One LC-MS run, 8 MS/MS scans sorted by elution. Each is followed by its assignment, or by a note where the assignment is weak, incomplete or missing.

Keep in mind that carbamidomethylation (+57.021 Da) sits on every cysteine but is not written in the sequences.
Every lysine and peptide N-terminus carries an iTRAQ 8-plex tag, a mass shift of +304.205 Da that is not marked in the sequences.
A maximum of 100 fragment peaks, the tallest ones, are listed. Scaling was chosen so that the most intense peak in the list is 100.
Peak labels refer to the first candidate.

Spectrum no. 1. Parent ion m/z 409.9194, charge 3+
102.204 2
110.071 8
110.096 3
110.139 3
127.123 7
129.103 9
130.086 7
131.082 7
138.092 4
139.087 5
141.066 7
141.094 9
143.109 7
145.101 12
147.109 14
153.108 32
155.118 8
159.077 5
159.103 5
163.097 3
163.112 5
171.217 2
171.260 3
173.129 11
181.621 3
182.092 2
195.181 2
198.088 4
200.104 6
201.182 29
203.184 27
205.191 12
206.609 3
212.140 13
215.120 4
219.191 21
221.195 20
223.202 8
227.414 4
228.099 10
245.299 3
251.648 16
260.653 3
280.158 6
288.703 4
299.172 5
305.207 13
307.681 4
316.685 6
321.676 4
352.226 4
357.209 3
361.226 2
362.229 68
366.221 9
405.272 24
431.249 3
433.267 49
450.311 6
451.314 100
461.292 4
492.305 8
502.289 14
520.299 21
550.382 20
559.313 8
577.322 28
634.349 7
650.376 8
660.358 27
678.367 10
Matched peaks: {"AS-CO internal": 131.082, "AS-H2O internal": 141.066, "AS internal": 159.077, "tag ion": 305.207, "b1": 362.229, "a2": 405.272, "b2": 433.267, "y1": 451.314, "a3": 492.305, "b3-H2O": 502.289, "b3": 520.299, "y2": 550.382, "b4-H2O": 559.313, "b4": 577.322, "a5": 650.376, "b5-H2O": 660.358, "b5": 678.367}
Best match: GASGTVK, probability 95%
Theoretical neutral mass: 1226.7444 Da; Intensity explained: 50%; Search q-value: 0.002

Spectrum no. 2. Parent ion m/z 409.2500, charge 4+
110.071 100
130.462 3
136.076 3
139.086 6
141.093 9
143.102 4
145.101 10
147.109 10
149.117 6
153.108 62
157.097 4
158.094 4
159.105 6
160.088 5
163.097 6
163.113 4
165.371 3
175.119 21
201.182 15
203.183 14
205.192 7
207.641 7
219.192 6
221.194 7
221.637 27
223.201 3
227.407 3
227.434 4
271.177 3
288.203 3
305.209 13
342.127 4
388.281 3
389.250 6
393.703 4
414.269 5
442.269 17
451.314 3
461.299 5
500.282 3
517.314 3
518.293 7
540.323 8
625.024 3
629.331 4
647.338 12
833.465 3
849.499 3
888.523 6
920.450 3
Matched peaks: {"Imm-H": 110.071, "y1-NH3": 158.094, "y1": 175.119, "b1²⁺": 221.637, "y2-NH3": 271.177, "y2": 288.203, "y3": 389.250, "b1": 442.269, "y4-H2O": 500.282, "y4": 518.293, "y6²⁺": 540.323, "y5-H2O": 629.331, "y5": 647.338}
Best match: HLKEETIR, probability 99%
Theoretical neutral mass: 1632.9773 Da; Intensity explained: 45%; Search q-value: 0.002

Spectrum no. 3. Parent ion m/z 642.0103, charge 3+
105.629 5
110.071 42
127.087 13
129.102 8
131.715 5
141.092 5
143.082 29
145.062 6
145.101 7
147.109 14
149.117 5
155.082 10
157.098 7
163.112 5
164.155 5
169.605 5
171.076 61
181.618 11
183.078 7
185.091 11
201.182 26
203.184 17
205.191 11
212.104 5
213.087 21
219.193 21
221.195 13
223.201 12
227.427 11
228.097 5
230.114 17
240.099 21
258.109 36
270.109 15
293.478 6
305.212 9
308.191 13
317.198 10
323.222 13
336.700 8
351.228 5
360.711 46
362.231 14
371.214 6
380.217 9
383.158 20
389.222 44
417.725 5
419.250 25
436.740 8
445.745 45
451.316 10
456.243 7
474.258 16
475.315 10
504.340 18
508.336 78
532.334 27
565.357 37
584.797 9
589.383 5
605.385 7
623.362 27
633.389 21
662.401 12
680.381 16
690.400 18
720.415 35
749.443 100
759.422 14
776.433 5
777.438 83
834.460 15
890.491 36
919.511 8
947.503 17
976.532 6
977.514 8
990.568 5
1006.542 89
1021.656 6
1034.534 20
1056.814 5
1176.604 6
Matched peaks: no assignments
Best match: none found

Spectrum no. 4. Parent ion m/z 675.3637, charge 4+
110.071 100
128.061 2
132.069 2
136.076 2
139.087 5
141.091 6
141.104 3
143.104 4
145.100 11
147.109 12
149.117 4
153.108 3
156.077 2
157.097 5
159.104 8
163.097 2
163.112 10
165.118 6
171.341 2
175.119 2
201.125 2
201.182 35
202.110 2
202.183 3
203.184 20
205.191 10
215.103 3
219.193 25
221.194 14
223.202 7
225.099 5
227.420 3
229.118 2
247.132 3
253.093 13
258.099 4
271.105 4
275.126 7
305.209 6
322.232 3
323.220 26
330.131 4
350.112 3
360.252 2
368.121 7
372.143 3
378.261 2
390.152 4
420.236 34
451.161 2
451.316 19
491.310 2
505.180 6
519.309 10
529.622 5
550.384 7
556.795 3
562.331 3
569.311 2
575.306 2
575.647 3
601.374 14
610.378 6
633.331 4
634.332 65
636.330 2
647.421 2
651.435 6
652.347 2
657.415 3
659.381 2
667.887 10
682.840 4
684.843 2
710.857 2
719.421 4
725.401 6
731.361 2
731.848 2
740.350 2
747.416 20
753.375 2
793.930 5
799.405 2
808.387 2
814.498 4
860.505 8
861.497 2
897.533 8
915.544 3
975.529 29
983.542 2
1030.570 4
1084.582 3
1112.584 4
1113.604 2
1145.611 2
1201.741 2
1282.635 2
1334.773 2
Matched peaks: no assignments
Best match: no peptide assigned

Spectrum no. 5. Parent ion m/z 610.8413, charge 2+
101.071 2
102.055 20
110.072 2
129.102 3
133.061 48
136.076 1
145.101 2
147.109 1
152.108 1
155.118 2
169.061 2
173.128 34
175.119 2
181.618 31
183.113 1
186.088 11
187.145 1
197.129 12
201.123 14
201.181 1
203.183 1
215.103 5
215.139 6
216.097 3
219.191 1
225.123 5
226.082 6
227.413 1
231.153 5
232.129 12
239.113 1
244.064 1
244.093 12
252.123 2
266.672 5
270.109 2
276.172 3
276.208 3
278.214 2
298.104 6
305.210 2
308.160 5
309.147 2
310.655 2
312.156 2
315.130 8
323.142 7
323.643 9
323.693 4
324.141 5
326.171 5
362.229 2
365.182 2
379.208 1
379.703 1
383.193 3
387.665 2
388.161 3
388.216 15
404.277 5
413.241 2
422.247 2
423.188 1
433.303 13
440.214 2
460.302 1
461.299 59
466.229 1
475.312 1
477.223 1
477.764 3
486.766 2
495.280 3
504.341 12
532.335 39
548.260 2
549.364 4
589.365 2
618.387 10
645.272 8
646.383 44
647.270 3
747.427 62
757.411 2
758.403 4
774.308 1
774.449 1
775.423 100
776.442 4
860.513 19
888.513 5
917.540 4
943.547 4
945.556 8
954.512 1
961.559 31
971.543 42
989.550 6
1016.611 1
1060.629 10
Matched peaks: no assignments
Best match: none found

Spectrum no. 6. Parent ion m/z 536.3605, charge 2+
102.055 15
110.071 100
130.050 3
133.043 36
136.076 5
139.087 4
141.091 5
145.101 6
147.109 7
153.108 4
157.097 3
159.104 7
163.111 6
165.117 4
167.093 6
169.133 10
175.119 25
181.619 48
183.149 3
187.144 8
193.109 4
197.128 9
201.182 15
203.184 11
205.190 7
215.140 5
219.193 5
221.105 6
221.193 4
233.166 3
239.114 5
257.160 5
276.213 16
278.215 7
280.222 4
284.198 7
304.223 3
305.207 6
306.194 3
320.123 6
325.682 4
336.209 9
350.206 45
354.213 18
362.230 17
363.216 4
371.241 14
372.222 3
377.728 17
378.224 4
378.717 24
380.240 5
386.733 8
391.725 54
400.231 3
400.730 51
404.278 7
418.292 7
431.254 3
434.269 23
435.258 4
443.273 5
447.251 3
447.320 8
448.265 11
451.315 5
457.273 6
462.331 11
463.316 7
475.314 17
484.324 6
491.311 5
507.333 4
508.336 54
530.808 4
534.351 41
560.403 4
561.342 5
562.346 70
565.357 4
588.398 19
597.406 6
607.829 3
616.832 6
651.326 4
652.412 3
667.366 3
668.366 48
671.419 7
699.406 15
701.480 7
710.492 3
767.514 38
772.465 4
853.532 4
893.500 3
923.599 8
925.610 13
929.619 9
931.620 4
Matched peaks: {"y1": 175.119, "y2-NH3": 257.160, "y3-NH3": 354.213, "b1": 362.230, "y3": 371.241, "a2": 447.320, "b2": 475.314, "y4": 484.324, "a3": 560.403, "b3": 588.398, "y5": 597.406, "b4": 701.480, "y6": 710.492}
Best match: GLLIPVR, probability 50%

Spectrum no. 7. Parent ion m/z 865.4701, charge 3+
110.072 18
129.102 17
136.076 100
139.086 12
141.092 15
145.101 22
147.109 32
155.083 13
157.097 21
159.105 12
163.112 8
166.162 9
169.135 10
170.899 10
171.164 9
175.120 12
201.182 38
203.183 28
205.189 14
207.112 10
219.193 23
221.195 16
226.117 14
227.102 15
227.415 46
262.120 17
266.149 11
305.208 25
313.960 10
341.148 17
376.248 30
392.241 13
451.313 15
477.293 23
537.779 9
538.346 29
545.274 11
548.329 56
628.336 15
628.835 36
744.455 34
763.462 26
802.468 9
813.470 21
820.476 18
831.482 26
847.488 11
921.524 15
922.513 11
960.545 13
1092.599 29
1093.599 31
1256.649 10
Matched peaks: {"GV-CO internal": 129.102, "Imm-Y": 136.076, "GV internal": 157.097, "PGA internal": 226.117, "tag ion": 305.208, "b1": 376.248, "y1": 451.313, "b2": 477.293, "y2": 538.346, "b3": 548.329, "b5": 744.455, "y5": 763.462, "y6-H2O": 802.468, "b6-H2O": 813.470, "y6": 820.476, "b6": 831.482, "y7": 921.524, "b7-H2O": 960.545, "b8": 1092.599, "b8 isotope": 1093.599}
Best match: ATAPVSFNYYGVVTGPGASK, probability 99%
Theoretical neutral mass: 2593.4002 Da; Intensity explained: 50%; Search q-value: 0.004

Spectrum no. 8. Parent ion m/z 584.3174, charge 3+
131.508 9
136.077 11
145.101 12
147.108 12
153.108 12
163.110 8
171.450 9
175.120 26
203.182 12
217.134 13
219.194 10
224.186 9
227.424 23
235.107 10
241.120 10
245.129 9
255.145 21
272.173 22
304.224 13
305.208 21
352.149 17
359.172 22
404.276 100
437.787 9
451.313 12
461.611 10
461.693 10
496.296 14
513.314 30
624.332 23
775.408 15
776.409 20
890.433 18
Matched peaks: {"y1": 175.120, "PF-CO internal": 217.134, "PF internal": 245.129, "y2-NH3": 255.145, "y2": 272.173, "PFN internal": 359.172, "b1": 404.276, "y4-NH3": 496.296, "y4": 513.314, "y6": 775.408, "y7": 890.433}
Best match: VPFNVDFDQLPR, probability 90%
Theoretical neutral mass: 1749.9357 Da; Intensity explained: 51%; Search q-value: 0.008

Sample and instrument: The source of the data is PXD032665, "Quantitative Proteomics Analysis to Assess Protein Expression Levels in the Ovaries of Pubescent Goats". The specimen is from Capra hircus. Sample details: strain: Anhui white goat; material: ovary; itraq mix: prepubertal and pubertal ovaries. The digesting enzyme was trypsin. Instrument | Q Exactive HF.